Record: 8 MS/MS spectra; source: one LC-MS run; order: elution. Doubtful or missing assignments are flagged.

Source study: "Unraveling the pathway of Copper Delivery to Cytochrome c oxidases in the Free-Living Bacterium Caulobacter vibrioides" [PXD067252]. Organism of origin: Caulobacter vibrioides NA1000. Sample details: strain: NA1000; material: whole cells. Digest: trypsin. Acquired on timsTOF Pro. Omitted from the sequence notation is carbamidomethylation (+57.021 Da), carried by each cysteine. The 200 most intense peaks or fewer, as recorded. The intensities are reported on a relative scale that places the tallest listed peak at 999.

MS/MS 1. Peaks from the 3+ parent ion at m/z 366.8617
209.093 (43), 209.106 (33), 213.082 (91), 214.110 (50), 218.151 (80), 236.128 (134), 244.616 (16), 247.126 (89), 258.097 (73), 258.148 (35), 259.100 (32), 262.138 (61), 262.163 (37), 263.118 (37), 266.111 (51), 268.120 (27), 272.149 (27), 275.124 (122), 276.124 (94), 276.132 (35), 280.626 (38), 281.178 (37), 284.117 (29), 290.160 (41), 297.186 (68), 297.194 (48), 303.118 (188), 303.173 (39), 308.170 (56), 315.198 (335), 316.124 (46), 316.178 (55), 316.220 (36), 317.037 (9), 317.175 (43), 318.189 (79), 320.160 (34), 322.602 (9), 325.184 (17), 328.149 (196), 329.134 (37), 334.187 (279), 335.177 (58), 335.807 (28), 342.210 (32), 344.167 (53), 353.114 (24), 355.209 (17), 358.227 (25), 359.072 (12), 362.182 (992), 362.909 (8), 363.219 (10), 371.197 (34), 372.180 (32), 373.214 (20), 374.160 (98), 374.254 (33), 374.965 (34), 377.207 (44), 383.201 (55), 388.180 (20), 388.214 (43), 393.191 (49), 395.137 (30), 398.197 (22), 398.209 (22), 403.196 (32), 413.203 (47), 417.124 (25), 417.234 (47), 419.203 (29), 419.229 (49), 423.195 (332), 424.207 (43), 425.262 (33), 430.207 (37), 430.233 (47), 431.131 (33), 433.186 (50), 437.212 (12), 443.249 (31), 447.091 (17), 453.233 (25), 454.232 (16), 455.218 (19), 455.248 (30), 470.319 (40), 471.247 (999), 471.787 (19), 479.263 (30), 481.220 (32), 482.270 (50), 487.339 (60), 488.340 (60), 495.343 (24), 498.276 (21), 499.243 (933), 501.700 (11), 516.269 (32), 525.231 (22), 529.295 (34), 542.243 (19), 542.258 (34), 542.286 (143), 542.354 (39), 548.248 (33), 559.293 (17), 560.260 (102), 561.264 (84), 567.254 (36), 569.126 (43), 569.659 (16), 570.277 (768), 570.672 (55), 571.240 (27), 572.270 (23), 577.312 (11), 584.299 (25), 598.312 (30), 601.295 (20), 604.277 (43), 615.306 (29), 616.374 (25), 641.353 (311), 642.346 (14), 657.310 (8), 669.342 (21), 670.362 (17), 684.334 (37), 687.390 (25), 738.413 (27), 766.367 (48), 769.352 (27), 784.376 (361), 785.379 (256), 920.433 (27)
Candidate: no reliable match

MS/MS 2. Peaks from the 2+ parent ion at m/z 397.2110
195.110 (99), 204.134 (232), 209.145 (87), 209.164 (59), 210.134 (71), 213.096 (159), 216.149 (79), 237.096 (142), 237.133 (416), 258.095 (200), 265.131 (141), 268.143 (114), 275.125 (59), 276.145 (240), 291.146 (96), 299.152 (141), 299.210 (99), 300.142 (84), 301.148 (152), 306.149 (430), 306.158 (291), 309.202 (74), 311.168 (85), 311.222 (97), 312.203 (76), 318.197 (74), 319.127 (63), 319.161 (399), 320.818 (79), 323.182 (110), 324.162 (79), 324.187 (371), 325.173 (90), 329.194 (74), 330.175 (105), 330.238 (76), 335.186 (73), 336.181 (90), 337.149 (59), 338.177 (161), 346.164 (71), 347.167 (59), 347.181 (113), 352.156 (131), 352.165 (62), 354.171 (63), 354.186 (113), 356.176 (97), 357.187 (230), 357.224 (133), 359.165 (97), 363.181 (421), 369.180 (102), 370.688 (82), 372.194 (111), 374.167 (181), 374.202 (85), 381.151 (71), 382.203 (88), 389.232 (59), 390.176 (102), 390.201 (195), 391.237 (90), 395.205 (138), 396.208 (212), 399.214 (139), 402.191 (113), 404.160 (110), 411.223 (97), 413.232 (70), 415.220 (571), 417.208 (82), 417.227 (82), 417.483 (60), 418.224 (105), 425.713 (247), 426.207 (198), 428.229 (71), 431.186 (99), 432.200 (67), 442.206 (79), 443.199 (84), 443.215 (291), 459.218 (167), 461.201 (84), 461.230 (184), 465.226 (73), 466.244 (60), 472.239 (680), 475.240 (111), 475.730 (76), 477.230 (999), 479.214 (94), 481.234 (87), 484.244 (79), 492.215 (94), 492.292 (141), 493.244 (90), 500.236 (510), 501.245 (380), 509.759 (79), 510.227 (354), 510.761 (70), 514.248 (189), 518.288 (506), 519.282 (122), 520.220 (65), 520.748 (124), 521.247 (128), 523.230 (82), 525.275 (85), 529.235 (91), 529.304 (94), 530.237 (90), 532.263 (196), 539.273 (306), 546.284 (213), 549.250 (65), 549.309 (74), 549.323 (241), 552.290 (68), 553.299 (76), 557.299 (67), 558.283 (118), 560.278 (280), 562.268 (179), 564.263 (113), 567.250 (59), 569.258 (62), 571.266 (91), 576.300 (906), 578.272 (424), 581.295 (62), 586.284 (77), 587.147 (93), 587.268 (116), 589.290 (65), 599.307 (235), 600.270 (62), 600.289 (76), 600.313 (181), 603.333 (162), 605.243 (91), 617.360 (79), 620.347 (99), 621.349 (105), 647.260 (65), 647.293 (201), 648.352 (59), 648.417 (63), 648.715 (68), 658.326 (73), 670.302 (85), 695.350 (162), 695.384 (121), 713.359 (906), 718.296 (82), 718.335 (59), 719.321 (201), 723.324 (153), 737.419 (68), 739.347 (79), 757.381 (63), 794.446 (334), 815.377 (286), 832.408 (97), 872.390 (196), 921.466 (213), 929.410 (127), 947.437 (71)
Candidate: unassigned
Part of the spectrum fits: IGPAHHVSADGK [z=3] - y2 204.134, y3 319.161, y4 390.201, y5 477.230, y6 576.300, y7 713.359

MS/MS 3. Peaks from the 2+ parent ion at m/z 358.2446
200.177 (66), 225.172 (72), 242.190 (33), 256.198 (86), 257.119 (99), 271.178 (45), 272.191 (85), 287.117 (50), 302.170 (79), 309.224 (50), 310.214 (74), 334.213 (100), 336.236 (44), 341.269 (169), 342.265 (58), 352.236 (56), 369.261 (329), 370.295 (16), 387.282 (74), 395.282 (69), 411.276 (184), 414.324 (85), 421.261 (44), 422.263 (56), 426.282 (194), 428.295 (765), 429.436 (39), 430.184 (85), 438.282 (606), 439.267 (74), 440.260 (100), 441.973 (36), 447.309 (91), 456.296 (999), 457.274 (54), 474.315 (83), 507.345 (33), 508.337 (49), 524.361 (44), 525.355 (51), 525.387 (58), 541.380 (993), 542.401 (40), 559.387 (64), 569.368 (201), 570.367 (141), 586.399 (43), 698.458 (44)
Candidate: unknown

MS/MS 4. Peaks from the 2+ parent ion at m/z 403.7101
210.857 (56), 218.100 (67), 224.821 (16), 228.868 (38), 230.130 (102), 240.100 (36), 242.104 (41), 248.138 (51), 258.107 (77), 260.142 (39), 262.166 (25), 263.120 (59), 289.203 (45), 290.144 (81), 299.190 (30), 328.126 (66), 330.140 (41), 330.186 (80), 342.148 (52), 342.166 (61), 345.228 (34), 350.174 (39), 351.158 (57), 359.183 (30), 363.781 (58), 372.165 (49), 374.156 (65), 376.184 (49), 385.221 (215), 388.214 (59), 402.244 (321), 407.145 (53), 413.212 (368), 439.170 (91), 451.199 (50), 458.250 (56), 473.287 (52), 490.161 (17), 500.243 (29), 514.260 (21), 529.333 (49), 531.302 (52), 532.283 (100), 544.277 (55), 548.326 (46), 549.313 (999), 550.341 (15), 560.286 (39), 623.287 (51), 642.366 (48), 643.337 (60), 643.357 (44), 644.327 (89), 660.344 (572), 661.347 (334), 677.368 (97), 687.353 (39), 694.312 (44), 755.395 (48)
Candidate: unassigned

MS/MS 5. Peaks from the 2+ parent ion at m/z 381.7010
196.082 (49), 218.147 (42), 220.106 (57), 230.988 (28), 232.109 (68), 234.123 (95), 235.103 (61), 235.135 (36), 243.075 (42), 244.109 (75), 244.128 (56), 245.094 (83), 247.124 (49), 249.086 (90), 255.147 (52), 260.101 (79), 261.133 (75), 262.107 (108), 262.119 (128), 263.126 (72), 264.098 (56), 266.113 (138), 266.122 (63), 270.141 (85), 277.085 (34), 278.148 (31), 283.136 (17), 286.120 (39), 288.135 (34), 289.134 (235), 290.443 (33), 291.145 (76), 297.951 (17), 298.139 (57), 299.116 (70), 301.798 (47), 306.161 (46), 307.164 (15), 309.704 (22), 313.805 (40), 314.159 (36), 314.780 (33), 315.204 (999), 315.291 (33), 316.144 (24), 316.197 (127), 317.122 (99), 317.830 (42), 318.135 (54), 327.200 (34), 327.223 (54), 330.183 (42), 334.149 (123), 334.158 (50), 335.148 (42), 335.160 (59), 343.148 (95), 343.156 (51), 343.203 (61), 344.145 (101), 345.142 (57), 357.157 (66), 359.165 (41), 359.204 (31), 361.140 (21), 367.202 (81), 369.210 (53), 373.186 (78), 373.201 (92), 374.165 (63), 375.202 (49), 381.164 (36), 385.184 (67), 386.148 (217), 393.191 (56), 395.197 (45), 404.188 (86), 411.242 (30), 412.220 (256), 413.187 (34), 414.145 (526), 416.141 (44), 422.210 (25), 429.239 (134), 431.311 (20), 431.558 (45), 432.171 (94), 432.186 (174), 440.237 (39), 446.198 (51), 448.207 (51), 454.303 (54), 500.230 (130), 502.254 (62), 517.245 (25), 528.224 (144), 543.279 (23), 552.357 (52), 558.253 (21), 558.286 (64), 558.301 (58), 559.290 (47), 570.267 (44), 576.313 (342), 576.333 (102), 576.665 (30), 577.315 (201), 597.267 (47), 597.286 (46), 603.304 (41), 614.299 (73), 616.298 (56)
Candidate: unidentified

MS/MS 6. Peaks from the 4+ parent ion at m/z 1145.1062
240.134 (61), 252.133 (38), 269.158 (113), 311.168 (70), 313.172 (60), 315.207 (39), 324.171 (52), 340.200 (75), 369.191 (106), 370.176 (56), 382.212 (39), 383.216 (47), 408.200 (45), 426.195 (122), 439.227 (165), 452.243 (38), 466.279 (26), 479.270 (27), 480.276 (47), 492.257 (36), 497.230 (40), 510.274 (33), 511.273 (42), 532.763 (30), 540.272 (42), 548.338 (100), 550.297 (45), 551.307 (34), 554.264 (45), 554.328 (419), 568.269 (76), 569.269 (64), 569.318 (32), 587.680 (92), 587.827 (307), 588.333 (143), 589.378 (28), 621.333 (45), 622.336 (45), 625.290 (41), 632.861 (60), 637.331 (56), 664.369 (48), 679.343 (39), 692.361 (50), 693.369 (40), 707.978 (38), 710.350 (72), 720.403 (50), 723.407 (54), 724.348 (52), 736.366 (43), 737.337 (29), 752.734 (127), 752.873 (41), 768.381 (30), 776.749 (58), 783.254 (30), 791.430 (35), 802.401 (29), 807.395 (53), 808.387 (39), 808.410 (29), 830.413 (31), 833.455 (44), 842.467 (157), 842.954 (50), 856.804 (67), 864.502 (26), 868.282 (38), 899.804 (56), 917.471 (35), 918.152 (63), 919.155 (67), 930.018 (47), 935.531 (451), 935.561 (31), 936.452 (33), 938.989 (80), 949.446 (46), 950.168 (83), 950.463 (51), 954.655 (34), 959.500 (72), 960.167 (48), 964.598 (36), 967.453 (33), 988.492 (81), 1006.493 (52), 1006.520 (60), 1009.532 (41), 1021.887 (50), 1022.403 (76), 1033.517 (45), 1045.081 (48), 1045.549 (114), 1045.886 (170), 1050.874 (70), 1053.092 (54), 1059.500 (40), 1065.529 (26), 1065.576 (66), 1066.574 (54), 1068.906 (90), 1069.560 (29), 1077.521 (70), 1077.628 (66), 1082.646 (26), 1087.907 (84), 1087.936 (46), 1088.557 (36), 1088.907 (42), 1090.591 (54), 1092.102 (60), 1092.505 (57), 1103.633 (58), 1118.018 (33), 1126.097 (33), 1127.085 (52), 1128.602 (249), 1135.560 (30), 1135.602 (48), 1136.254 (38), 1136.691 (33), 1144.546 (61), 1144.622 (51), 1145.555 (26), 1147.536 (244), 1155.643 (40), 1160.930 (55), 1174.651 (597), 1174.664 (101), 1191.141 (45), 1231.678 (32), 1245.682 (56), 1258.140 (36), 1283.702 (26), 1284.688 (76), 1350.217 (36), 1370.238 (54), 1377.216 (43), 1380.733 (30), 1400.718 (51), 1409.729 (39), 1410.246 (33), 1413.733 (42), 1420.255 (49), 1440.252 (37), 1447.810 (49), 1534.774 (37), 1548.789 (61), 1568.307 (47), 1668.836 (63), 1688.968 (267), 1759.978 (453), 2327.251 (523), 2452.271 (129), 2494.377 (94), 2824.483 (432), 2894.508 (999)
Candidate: no reliable match

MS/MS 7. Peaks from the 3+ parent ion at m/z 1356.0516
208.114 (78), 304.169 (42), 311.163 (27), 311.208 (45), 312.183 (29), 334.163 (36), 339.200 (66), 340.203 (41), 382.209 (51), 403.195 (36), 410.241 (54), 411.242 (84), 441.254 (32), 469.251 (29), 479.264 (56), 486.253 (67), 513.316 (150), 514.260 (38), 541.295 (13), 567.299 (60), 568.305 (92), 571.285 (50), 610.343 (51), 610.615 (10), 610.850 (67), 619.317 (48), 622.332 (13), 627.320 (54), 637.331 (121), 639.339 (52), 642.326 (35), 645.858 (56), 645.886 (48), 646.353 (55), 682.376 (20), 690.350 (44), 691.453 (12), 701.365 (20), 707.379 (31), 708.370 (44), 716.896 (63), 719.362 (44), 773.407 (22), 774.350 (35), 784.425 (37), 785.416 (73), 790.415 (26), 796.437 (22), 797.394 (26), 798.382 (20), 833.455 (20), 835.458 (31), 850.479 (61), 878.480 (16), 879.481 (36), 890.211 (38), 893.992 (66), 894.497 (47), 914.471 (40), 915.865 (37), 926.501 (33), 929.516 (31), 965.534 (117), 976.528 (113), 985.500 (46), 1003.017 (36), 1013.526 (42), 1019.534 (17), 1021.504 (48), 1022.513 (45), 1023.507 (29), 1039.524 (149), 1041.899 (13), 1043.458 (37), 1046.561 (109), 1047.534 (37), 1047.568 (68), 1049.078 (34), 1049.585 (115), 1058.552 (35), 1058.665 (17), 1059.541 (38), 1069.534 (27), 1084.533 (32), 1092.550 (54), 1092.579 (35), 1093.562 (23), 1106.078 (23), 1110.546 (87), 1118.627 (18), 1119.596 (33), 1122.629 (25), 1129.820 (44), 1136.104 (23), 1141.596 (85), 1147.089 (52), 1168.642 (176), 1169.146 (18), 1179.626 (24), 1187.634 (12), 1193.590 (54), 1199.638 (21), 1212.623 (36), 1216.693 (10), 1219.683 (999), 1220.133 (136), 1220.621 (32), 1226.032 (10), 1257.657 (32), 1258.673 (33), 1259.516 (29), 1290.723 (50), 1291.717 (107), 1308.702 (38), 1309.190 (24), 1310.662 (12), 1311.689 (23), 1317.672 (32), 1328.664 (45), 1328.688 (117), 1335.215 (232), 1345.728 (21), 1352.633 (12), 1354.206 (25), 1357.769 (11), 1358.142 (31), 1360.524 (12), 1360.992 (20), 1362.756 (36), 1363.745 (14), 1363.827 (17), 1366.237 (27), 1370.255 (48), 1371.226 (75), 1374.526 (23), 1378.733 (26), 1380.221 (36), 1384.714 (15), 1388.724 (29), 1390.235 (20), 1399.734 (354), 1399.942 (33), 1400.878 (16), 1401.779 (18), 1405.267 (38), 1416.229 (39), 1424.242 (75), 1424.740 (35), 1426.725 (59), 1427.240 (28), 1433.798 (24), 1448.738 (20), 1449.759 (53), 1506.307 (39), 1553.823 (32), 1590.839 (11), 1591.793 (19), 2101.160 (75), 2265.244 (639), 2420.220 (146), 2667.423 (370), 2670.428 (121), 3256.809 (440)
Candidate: no peptide assigned

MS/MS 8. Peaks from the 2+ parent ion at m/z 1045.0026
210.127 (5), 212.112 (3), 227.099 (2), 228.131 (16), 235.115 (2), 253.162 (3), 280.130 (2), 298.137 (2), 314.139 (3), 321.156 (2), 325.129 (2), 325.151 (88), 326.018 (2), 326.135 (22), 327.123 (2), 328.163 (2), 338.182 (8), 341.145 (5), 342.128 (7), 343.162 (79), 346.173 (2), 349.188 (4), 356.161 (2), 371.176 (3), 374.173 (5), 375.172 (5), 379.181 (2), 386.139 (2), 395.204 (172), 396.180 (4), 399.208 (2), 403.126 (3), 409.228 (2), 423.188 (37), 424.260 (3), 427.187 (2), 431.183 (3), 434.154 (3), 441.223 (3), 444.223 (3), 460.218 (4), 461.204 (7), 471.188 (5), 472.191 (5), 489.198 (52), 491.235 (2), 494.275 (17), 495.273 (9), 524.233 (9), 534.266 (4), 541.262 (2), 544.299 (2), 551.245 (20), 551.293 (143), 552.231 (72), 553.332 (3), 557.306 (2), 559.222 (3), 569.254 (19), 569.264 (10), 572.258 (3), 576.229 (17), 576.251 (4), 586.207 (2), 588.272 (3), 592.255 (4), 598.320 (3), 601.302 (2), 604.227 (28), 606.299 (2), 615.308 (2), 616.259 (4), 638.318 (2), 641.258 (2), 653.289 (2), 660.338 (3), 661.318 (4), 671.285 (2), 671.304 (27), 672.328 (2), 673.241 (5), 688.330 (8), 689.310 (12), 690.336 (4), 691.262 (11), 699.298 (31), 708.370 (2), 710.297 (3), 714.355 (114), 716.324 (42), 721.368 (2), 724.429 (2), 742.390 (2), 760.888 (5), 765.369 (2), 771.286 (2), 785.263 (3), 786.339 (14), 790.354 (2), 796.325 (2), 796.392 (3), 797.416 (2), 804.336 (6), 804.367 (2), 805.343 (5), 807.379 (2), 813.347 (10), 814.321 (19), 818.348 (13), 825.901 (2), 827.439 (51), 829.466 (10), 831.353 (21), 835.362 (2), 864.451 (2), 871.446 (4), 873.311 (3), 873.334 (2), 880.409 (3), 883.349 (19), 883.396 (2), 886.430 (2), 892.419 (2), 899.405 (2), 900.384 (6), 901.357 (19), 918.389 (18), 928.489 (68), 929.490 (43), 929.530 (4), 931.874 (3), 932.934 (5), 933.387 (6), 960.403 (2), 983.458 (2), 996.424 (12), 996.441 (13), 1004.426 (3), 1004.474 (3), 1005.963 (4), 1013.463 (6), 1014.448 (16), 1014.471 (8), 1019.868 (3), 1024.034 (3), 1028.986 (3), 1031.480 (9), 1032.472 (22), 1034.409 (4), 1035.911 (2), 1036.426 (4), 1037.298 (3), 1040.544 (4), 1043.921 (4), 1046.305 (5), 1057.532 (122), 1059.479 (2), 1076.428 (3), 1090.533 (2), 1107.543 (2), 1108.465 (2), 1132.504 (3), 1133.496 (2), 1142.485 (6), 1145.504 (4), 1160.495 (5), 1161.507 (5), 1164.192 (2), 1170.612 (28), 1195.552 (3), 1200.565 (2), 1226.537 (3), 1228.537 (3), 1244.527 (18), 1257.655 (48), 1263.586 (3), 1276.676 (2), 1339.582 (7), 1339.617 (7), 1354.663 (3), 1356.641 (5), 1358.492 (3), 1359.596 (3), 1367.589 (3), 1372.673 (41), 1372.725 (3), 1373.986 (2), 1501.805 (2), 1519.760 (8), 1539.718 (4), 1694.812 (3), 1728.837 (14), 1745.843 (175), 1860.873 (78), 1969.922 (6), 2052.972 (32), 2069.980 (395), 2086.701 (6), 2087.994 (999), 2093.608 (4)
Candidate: no reliable match
Part of the spectrum fits: QVDPEFDSIETLYGVGYR [z=2] - y2 338.182, b3 343.162, y3 395.204, y4 494.275, y5 551.293, b5 569.254, y6 714.355, b6 716.324, y7 827.439, b7 831.353, b8 918.389, y8 928.489, y9 1057.532, y10 1170.612, y11 1257.655, y12 1372.673, y15 1745.843, y16 1860.873